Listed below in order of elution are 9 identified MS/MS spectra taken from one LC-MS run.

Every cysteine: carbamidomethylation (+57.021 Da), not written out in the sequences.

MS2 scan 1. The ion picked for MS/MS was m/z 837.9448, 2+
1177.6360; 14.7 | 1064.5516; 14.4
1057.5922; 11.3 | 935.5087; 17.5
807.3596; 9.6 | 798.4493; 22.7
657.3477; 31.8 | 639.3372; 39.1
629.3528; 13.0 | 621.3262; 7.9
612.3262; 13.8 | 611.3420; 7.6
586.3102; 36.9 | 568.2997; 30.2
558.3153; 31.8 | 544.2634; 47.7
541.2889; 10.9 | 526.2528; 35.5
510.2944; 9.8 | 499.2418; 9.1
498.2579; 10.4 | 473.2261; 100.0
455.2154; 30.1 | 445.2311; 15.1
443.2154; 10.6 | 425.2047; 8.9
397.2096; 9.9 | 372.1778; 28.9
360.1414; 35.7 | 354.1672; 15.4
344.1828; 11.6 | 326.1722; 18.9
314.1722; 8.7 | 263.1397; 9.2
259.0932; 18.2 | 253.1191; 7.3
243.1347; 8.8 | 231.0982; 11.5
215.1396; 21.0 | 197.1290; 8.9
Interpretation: TPEAVIEHPDAVRQL
Confidence in the match: probable, 90%
Alternatives: n/a
Error: +0.8 ppm
Matched intensity: 12%
Fragment matches: y7 = 798.45, y8 = 935.51, y10 = 1177.64, y9 = 1064.55, b5 = 498.26, y2-17 = 243.13, b6 = 611.34

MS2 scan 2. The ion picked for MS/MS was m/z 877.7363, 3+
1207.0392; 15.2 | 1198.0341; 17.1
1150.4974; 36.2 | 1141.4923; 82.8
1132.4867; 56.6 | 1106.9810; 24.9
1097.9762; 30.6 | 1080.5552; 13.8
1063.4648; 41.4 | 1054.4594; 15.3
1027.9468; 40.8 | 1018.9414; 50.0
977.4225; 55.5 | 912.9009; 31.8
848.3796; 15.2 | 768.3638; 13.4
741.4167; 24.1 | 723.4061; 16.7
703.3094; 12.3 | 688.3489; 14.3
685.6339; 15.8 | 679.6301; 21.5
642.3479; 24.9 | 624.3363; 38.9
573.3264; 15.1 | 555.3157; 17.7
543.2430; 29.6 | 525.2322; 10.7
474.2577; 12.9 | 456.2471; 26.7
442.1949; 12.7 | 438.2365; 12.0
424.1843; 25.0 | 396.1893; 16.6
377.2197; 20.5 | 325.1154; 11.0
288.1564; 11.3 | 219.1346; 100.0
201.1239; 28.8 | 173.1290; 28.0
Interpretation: KFTPTETNKAEQCCEETASSISL
Confidence in the match: confident, 99%
Alternatives: n/a
Error: +1.2 ppm
Matched intensity: 62%
Fragment matches: y2 = 219.13, b20-18(2+) = 1141.49, b16(2+) = 977.42, b17-18(2+) = 1018.94, b18(2+) = 1063.46, b17(2+) = 1027.95, b20(2+) = 1150.50, b15(2+) = 912.90, b19-18(2+) = 1097.98, internal-PTETN = 543.24, y2-18 = 201.12, b19(2+) = 1106.98, b3 = 377.22, b21-18(2+) = 1198.03, b18-18(2+) = 1054.46, b21(2+) = 1207.04, b14(2+) = 848.38, b12(2+) = 688.35, b13(2+) = 768.36, internal-SSI = 288.16

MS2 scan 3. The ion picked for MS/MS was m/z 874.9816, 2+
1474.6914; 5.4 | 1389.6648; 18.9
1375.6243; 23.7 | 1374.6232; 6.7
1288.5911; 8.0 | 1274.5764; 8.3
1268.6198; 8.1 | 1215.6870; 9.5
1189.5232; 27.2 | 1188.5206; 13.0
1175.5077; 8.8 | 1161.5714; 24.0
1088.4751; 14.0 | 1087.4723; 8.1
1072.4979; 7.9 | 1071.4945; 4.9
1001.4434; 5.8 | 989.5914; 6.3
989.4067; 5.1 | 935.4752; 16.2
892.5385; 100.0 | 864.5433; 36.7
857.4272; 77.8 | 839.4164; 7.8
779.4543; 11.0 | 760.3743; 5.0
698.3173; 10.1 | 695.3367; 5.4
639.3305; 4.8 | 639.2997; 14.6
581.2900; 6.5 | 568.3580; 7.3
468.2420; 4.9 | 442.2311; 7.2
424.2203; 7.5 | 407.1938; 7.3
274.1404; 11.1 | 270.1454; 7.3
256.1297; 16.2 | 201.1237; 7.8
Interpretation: ILARNPNLPPETVDSL
Confidence in the match: probable, 90%
Alternatives: n/a
Error: +1.0 ppm
Matched intensity: 48%
Fragment matches: b8 = 892.54, y8 = 857.43, a8 = 864.54, internal-PPETVD = 639.30, b7 = 779.45, b11 = 1215.69, y2-18 = 201.12, y8-18 = 839.42, b5 = 568.36, b9 = 989.59, y7 = 760.37

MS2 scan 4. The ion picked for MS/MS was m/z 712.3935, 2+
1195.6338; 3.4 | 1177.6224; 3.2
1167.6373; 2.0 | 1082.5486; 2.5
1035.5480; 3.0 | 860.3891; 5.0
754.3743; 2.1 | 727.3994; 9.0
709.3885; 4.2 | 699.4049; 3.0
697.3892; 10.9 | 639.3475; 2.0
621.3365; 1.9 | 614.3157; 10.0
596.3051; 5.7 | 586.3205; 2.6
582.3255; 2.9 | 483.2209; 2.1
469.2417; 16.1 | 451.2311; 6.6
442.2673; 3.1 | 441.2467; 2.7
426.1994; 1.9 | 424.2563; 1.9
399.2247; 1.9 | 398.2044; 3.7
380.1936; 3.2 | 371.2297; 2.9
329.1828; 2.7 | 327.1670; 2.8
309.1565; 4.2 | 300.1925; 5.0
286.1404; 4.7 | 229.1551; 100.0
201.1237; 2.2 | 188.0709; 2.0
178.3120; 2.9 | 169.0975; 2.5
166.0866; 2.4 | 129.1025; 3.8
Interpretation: IGDISAGLPAGTAAPL
Confidence in the match: probable, 90%
Alternatives: n/a
Error: +0.4 ppm
Matched intensity: 80%
Fragment matches: y2 = 229.16, internal-PAGTAA = 469.24, y8 = 697.39, b7 = 614.32, b8 = 727.40, b7-18 = 596.31, y3 = 300.19, b3 = 286.14, b8-18 = 709.39, internal-PAGTA = 398.20, b14 = 1195.63, b14-18 = 1177.62, a8 = 699.40, b12-18 = 1035.55, y4 = 371.23, y7-18 = 582.33, internal-PAGT = 327.17, internal-ISAG = 329.18, a7 = 586.32, internal-PA = 169.10, internal-IS = 201.12, a14 = 1167.64, b4 = 399.22

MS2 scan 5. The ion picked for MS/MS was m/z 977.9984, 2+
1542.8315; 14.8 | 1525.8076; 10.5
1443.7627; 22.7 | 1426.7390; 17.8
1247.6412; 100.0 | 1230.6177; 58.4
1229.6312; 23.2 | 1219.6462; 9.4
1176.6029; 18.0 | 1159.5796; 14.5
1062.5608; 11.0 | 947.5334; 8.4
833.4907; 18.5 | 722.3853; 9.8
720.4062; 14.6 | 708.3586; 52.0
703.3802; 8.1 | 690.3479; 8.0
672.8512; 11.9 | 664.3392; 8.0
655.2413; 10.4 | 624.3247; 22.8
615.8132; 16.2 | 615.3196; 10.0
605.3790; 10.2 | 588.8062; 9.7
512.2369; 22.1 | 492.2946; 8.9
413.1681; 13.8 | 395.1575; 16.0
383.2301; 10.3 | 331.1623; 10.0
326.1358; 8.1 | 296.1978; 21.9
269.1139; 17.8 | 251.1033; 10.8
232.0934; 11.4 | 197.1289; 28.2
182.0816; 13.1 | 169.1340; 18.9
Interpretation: QIHLLDINDNAPVVSGSY
Confidence in the match: confident, 99%
Alternatives: n/a
Error: +1.4 ppm
Matched intensity: 99%
Fragment matches: b11 = 1247.64, b11-17 = 1230.62, y7 = 708.36, internal-PV = 197.13, b11-18 = 1229.63, b11(2+) = 624.32, b13 = 1443.76, y5 = 512.24, internal-PVV = 296.20, internal-PV-28 = 169.13, b7 = 833.49, b10 = 1176.60, y2 = 269.11, b13-17 = 1426.74, b11-17(2+) = 615.81, y4-18 = 395.16, b14 = 1542.83, b6 = 720.41, b10-17 = 1159.58, y4 = 413.17, y1 = 182.08, b12(2+) = 672.85, internal-SGS = 232.09, b9 = 1062.56, y2-18 = 251.10, b14-17 = 1525.81, internal-PVVS = 383.23, b5 = 605.38, b11-18(2+) = 615.32, internal-VSGS = 331.16, b13(2+) = 722.39, b10(2+) = 588.81, a11 = 1219.65, b4 = 492.29, b8 = 947.53, b6-17 = 703.38, y3 = 326.14, y7-18 = 690.35, b12-17(2+) = 664.34

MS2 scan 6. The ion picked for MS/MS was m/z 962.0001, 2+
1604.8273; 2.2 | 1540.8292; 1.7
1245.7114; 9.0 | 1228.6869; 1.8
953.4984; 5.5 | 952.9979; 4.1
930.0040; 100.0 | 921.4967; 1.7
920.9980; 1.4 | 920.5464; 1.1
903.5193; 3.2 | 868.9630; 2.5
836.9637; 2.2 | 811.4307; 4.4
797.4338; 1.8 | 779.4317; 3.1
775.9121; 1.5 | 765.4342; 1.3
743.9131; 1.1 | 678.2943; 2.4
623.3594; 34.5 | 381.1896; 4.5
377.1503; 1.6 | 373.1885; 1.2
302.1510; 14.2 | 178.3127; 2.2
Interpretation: [-17.0265]-QGRRVINLPLDSM[+15.9949]AAPW
Confidence in the match: probable, 90%
Alternatives: n/a
Error: +1.2 ppm
Matched intensity: 90%
Fragment matches: precursor-64(2+) = 930.00, b11(2+) = 623.36, y2 = 302.15, b11 = 1245.71, precursor-17(2+) = 953.50, b15(2+) = 811.43, precursor-18(2+) = 953.00, b8-17 = 903.52, y15-18(2+) = 868.96, y6 = 678.29, b15-17 = 1604.83, b11-17 = 1228.69, internal-SM[+15.9949]AA = 377.15, b14(2+) = 775.91, y3 = 373.19, b8 = 920.55

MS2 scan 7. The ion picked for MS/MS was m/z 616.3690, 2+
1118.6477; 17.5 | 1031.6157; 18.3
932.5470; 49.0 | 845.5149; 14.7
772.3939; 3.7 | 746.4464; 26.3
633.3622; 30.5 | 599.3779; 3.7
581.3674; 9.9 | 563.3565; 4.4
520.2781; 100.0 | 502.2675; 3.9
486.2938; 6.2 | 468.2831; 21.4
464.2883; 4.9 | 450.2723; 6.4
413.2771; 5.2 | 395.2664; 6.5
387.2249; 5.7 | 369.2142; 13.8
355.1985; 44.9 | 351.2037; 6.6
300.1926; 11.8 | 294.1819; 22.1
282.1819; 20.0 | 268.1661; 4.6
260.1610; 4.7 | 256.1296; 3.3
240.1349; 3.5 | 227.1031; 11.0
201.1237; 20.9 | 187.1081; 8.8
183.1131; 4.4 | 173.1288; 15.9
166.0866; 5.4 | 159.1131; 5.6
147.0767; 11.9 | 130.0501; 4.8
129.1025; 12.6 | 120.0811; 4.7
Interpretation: LSVSVLLPEKF
Confidence in the match: confident, 99%
Alternatives: n/a
Error: +0.9 ppm
Matched intensity: 87%
Fragment matches: y4 = 520.28, y8 = 932.55, internal-PEK = 355.20, y5 = 633.36, y6 = 746.45, y2 = 294.18, b5-18 = 468.28, b2 = 201.12, b3-18 = 282.18, y9 = 1031.62, y10 = 1118.65, a2 = 173.13, y7 = 845.51, b4-18 = 369.21, b3 = 300.19, internal-PE = 227.10, b6-18 = 581.37, internal-SV = 187.11, b5 = 486.29, b4 = 387.22, internal-SV-28 = 159.11, y1 = 166.09, internal-SVLL = 413.28, imm(F) = 120.08, b2-18 = 183.11, y4-18 = 502.27, b6 = 599.38

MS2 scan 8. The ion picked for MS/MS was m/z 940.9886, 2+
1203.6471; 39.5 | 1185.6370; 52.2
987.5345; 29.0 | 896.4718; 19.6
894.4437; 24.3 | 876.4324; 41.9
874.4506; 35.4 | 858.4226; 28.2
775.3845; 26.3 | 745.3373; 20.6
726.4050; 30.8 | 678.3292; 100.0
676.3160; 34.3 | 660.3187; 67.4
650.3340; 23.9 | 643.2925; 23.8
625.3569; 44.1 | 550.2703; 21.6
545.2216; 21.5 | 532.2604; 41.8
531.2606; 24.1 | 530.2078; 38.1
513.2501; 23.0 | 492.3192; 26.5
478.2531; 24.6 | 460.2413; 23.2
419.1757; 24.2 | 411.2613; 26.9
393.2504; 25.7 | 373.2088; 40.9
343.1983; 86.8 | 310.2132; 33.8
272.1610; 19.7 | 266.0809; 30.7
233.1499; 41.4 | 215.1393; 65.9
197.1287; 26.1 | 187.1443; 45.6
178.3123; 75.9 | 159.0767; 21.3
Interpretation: TLQMGFPVITVDTSTGTL
Confidence in the match: confident, 99%
Alternatives: n/a
Error: +1.3 ppm
Matched intensity: 70%
Fragment matches: b6 = 678.33, b3 = 343.20, b6-18 = 660.32, b2 = 215.14, y12-18 = 1185.64, a2 = 187.14, internal-PVITVD = 625.36, y9-18 = 876.43, y2 = 233.15, y4-18 = 373.21, y12 = 1203.65, b8 = 874.45, y7-18 = 676.32, internal-PVI = 310.21, b9 = 987.53, internal-PVIT = 411.26, b7 = 775.38, b2-18 = 197.13, y5 = 478.25, y9 = 894.44, b5 = 531.26, a6 = 650.33, y5-18 = 460.24, b5-18 = 513.25, internal-TG = 159.08, y3-18 = 272.16

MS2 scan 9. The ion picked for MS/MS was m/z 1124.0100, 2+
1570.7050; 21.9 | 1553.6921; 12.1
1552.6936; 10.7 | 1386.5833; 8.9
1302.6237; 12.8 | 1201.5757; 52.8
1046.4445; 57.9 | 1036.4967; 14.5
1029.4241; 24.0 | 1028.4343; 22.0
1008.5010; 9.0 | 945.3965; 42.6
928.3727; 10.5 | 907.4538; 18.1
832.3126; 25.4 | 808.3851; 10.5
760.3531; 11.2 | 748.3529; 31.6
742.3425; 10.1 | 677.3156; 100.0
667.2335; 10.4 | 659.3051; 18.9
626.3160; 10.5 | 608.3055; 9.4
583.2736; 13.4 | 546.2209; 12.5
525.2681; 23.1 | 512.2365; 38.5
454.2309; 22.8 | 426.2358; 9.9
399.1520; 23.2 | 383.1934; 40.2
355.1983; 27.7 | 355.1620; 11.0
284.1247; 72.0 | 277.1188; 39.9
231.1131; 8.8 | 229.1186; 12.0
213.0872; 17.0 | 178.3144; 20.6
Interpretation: NGDPADDFLTPDGALAPDAVEF
Confidence in the match: probable, 90%
Alternatives: n/a
Error: +1.7 ppm
Matched intensity: 82%
Fragment matches: y6 = 677.32, internal-DPA = 284.12, b10 = 1046.44, y12 = 1201.58, b9 = 945.40, internal-PDAV = 383.19, y2-18 = 277.12, internal-PDAVE = 512.24, y7 = 748.35, b8 = 832.31, b10-17 = 1029.42, internal-DPAD = 399.15, internal-PDGALA = 525.27, internal-PDGAL = 454.23, b10-18 = 1028.43, b16 = 1570.71, y6-18 = 659.31, internal-DP = 213.09, y13 = 1302.62, internal-PADDF = 546.22, b16-17 = 1553.69, internal-VE = 229.12, internal-APDA = 355.16, b16-18 = 1552.69, b9-17 = 928.37, b7-18 = 667.23, b14 = 1386.58

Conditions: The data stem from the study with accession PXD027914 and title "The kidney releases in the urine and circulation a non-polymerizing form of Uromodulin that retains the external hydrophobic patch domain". Organism of origin: Homo sapiens. Experimental condition: method: Orbitrap Fusion Lumos, chymotrypsin digest, EThcD. Protein digestion was performed with chymotrypsin. The fragmentation method was HCD.